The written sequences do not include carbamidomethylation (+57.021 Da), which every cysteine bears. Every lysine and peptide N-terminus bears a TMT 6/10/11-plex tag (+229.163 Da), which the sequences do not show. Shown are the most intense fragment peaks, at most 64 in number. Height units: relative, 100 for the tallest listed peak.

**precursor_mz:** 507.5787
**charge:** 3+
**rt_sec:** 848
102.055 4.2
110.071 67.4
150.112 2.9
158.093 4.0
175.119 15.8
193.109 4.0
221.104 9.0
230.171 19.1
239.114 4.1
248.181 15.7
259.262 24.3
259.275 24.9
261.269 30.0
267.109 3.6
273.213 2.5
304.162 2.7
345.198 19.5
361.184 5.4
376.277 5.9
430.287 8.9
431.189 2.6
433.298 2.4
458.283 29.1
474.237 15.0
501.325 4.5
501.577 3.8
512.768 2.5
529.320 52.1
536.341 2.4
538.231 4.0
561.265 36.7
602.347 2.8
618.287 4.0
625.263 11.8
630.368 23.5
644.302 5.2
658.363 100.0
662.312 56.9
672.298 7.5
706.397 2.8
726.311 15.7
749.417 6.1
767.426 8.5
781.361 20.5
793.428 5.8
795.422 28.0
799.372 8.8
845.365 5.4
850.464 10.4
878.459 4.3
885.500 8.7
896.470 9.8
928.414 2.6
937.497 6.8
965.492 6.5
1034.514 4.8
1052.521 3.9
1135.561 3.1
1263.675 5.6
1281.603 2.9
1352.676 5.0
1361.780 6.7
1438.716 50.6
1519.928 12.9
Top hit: DIAEHTSSM[Oxidation]ER, firm, 99%
Molecular formula: C58[13C]4H102N17[15N]O24S
Calculated monoisotopic mass: 1519.7140 Da
Precursor error: +0.2 ppm
Intensity explained: 65%
Protein: Ribonuclease R (rnr, O32231)
Observed mass: 1519.714 Da
Specificity: one end was not made by the enzyme
Stretches of unproven order: S8-M9
Peaks accounted for:
102.055  E immonium
110.071  H immonium
158.093  y1-NH3
175.119  y1
221.104  HT-H2O internal
230.171  whole tag
239.114  HT internal
267.109  EH internal
304.162  y2
345.198  b1
430.287  a2
458.283  b2
501.325  a3
501.577  precursor-H2O+++
529.320  b3
538.231  y4
561.265  y5-CH4SO
625.263  y5
630.368  a4
658.363  b4
662.312  y6-CH4SO
726.311  y6
767.426  a5
795.422  b5
799.372  y7-CH4SO
845.365  y7-H2O
878.459  b6-H2O
896.470  b6
928.414  y8-CH4SO
965.492  b7-H2O
1052.521  b8-H2O

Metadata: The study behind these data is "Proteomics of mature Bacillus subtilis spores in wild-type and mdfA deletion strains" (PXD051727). Origin (species): Bacillus subtilis PY79. Recorded for this sample: strain: PY79; material: mature spores; extract: high pH reversed-phase peptide fraction; fraction: 3. The peptides result from digestion with trypsin. Spectra from Orbitrap Fusion.